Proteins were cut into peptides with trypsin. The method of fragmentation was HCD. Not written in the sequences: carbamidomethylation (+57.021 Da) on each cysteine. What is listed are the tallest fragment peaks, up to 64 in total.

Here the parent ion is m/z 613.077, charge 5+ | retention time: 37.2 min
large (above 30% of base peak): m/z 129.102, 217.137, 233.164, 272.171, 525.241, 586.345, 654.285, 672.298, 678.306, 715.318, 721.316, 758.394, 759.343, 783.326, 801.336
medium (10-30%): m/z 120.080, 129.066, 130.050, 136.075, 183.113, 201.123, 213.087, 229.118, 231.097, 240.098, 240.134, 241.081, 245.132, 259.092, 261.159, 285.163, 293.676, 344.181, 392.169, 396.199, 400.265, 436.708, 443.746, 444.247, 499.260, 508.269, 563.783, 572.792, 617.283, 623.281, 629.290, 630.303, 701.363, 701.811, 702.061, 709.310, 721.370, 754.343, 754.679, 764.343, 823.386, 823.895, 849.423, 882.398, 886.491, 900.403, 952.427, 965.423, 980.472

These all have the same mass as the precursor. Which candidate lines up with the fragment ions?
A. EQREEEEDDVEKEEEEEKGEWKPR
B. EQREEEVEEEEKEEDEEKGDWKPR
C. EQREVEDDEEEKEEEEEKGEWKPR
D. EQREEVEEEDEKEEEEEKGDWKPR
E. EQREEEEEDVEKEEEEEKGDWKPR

Answer: B (EQREEEVEEEEKEEDEEKGDWKPR). How many b and y ions match? 7 for A, 20 for B, 5 for C, 16 for D and 13 for E.

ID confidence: 99%
Fragment ions:
ion	m/z
b6-H2O+	783.326
y6+	758.394
y2+	272.171
b6+	801.336
b5+	672.298
b5-H2O+	654.285
y17+++	721.316
y4+	586.345
y16+++	678.306
b4-H2O+	525.241
y12++	759.343
EE-CO internal	231.097
EE internal	259.092
b2-NH3+	241.081
y4++	293.676
y18+++ M+1	754.679
y13++ M+1	823.895
y8++	508.269
b7+	900.403
EV-CO internal	201.123
b7-H2O+	882.398
y3+	400.265
b2-H2O+	240.098
y9++	572.792
y7+	886.491
EV internal	229.118
y10++	630.303
y18+++	754.343
y15++	952.427
y7++	443.746
y13++	823.386
b3-H2O+	396.199
y9-H2O++	563.783
y4-NH3++	285.163
b6-H2O++	392.169
y5+	701.363
y8-H2O++	499.260